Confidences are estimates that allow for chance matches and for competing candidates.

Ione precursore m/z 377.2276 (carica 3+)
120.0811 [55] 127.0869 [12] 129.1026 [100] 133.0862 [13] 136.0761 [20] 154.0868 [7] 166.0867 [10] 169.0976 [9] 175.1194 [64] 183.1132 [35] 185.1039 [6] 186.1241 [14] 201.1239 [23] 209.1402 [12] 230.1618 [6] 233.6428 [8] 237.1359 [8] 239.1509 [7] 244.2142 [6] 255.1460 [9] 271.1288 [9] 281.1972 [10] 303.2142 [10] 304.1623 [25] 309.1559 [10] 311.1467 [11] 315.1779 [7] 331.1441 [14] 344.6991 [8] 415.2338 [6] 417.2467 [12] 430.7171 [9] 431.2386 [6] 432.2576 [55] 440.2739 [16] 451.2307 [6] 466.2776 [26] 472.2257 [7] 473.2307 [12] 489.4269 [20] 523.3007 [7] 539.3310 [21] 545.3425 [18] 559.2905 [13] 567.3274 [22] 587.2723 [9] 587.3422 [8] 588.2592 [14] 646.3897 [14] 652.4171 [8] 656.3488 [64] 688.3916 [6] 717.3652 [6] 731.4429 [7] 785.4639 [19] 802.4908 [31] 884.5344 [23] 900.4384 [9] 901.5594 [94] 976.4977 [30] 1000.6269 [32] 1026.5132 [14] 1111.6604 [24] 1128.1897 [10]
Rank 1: EVVRTIKER
Posterior probability: 99%
Could also be: none close
Mods: none
Calculated mass: 1128.6615 Da
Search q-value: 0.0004
Protein: Beta-centractin (ACTR1B, P42025)
Species: Homo sapiens
Observed mass: 1128.661 Da
Order taken from the database: none
Identified fragments: y(1) = 175.1194; y(2) = 304.1623; y(3) = 432.2576; y(4) = 545.3425; y(5) = 646.3897; y(6) = 802.4908; y(7) = 901.5594; y(8) = 1000.6269; y(3)-NH3 = 415.2338; y(6)-NH3 = 785.4639; y(7)-NH3 = 884.5344; b(4)-H2O = 466.2776; b(4)-H2O++ = 233.6428; b(5)-H2O = 567.3274; a(2) = 201.1239

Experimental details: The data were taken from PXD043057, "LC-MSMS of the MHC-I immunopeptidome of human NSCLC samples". In terms of species, the sample is from Homo sapiens. Sample details: material: lung tumor tissue; clinical group: non-small cell lung carcinoma; extract: MHC class I immunoprecipitation (W6/32), eluted peptides. The analysis was done without digesting the sample with a protease. The mass spectrometer used for acquisition was orbitrap.